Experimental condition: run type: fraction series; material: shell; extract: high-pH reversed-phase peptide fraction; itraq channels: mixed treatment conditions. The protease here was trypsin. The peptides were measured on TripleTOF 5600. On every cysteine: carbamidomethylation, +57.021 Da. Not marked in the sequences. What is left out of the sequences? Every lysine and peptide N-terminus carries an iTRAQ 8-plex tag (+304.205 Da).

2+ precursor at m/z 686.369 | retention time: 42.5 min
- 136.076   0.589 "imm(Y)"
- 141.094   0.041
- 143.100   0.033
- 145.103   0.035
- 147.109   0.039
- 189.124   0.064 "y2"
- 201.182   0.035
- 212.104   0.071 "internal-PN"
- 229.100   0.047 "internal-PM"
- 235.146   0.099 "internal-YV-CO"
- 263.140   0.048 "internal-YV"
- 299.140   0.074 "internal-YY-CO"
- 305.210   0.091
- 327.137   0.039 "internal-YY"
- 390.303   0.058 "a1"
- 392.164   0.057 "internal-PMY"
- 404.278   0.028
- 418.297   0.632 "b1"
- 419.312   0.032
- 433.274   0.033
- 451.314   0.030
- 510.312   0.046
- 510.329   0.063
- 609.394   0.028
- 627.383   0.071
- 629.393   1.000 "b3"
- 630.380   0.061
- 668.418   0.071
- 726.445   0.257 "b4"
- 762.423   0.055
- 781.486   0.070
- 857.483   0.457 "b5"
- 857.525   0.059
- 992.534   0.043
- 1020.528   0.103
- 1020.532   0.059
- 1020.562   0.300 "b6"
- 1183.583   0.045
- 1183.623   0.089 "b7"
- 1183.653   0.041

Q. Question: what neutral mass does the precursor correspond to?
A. Neutral mass = 2 × (m/z − 1.00728) = 1370.723 Da.

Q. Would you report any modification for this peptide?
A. No, none.

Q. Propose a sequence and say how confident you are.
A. LPNPMYYVA - 99%

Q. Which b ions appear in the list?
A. b1, b3, b4, b5, b6 and b7.

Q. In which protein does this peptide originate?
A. Acid phosphatase (Ahy_B09g098232, A0A444XQR4), residues 247 to 255 (other genes whose proteins hold it: 1).

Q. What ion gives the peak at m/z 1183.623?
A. m/z 1183.623 = b7; the first 7 residues (LPNPMYY), charge 1+.

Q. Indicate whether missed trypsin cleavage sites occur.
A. None were missed.